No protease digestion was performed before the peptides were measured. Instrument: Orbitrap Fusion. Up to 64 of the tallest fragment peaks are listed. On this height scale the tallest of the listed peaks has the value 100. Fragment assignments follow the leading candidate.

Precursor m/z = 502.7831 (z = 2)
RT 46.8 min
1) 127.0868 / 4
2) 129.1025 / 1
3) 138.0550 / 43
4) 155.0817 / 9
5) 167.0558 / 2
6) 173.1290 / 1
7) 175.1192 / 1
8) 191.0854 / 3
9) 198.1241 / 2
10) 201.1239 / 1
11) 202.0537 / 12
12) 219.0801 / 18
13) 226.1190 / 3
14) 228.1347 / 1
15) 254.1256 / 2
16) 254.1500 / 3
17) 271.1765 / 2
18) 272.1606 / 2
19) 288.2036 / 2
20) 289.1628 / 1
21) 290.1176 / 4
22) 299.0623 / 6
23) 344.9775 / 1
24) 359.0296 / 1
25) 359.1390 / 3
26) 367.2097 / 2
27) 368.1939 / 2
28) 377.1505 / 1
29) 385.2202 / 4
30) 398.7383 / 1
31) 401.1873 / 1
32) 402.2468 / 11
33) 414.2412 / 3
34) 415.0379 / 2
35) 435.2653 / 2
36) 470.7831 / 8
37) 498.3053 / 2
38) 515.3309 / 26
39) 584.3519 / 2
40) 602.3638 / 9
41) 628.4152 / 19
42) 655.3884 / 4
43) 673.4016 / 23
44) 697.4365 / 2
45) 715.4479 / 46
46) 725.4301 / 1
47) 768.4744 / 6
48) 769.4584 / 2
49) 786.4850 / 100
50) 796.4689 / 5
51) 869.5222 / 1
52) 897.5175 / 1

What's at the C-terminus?
L/I, leucine or isoleucine.

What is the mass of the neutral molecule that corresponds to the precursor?
It is 1003.552 Da, since (m/z − 1.00728) × 2 gives that value.

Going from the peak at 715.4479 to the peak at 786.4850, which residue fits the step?
The distance between the peaks is 71.0371, which fits the residue mass of alanine (A), 71.0371.

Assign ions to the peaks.
y2 +RL = 288.2036, y3 +N = 402.2468, y4 +I = 515.3309, y5 +I = 628.4152, y6 +S = 715.4479, y7 +A = 786.4850, b2 +AM(+15.99) = 219.0801, b3 +A = 290.1176, b4 +S = 377.1505, y2-NH3 = 271.1765, y3-NH3 = 385.2202, y4-NH3 = 498.3053, y6-H2O = 697.4365, y7-H2O = 768.4744, y7-NH3 = 769.4584, y8-CH4SO = 869.5222, b2-CH4SO = 155.0817, b3-CH4SO = 226.1190, b4-H2O = 359.1390, a2 = 191.0854, p-CH4SO^2 = 470.7831, internal-SI-CO = 173.1290, internal-SI = 201.1239, internal-IN = 228.1347, internal-ASI-H2O = 254.1500, internal-ASI = 272.1606

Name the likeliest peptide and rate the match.
AM(+15.99)ASIINRL (near certain, 99%)

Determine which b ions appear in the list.
b2, b3 and b4.

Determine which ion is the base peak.
The peak at m/z 786.4850 comes from y7, that is, the last 7 residues (ASIINRL), charge 1+.

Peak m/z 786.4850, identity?
m/z 786.4850 = y7; the last 7 residues (ASIINRL), charge 1+.

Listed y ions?
y2, y3, y4, y5, y6 and y7.